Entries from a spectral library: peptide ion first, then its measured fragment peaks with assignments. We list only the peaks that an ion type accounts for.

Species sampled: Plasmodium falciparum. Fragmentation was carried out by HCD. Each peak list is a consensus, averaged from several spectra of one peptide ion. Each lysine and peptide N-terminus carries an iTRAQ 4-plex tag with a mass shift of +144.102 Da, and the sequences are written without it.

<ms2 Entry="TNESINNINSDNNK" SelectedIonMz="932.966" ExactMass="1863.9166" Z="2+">
<mzs>291.216 924.458 229.094 145.108 519.302 576.277 405.260 489.245 835.403 558.267 230.078 917.445 923.962 184.072 671.351 1176.582 1159.546 721.363 246.158 202.083 1062.532 689.359 634.332 226.083 360.201 461.250 502.276 216.099 803.403 818.381 244.094</mzs>
<intensities>100 47 36 35 32 32 26 26 19 19 18 15 15 15 13 13 12 12 11 11 10 10 10 10 10 9 9 9 9 8 8</intensities>
<label>"y1" "prec-NH3 2+" "int. NN" "intact tag" "y3" "b4" "y2" "b3" "y6" "b4-H2O" "int. DN" "b7" "prec-H2O 2+" "int. NS-H2O" "b5-H2O" "y9" "y9-NH3" "y5" "b1" "int. NS" "y8" "b5" "y4" "int. NE-H2O" "b2" "a3" "y3-NH3" "int. NE-CO" "b6" "y6-NH3" "int. NE"</label>
</ms2>
Match confidence: 0.99

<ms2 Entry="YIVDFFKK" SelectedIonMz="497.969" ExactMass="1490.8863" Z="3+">
<mzs>429.278 291.215 635.353 536.326 592.868 136.076 145.109 563.412 486.792 710.481 355.744 857.549 972.576 520.325 308.173 421.256 492.333 1071.644 601.345 280.178 567.339 782.425 282.209 420.272</mzs>
<intensities>100 38 31 25 22 14 13 12 11 7 7 6 6 4 4 3 3 2 2 2 2 2 2 2</intensities>
<label>"y4 2+" "y1" "b4" "y6 2+" "y7 2+" "Y immonium" "intact tag" "y2" "y5 2+" "y3" "y3 2+" "y4" "y5" "b3" "b1" "b2" "a3" "y6" "b7 2+" "a1" "int. FFK" "b5" "y2 2+" "int. FK"</label>
</ms2>
Match confidence: 0.99